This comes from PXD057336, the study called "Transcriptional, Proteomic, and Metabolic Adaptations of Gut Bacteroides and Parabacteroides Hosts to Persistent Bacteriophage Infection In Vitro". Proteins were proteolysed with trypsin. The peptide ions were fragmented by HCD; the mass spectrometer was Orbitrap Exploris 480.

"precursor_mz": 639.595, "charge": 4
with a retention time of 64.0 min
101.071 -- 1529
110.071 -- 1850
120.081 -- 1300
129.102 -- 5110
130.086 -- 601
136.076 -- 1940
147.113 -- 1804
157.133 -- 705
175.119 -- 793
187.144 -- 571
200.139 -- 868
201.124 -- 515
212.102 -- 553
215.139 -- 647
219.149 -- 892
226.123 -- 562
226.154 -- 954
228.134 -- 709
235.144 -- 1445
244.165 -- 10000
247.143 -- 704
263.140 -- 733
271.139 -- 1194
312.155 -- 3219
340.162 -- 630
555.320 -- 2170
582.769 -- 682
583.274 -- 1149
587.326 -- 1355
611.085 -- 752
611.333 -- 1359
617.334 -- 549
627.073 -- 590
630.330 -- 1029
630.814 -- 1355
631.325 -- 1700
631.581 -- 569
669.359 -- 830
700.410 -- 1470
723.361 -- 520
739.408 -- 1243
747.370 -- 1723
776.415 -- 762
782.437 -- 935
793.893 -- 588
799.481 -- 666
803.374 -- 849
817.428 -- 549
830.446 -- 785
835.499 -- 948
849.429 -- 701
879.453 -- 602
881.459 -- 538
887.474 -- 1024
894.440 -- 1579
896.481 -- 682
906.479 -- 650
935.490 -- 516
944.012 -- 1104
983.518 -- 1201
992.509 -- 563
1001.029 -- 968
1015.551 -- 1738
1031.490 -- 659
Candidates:
1. NPQGGIVKQEASIHLSNLNPVDPK [75%]
2. NPQGGIVKQEASIHISNLNPVDPK [20%]
Fragment assignments for the first candidate: 101.071 (imm(Q)); 110.071 (imm(H)); 129.102 (y1-H2O); 130.086 (y1-NH3); 147.113 (y1); 212.102 (b2); 226.154 (y2-H2O); 228.134 (int(GGI)); 244.165 (y2); 312.155 (int(PVD)); 340.162 (b3); 555.320 (y5); 611.085 (y23^4); 611.333 (y23^4+i); 617.334 (y11^2); 669.359 (y6); 739.408 (y21^3); 782.437 (y7); 817.428 (y15^2); 830.446 (b16^2); 879.453 (y8-NH3); 881.459 (y16^2); 887.474 (b17^2); 896.481 (y8); 935.490 (b18-NH3^2); 944.012 (b18^2); 983.518 (y9); 992.509 (b19-NH3^2); 1001.029 (b19^2)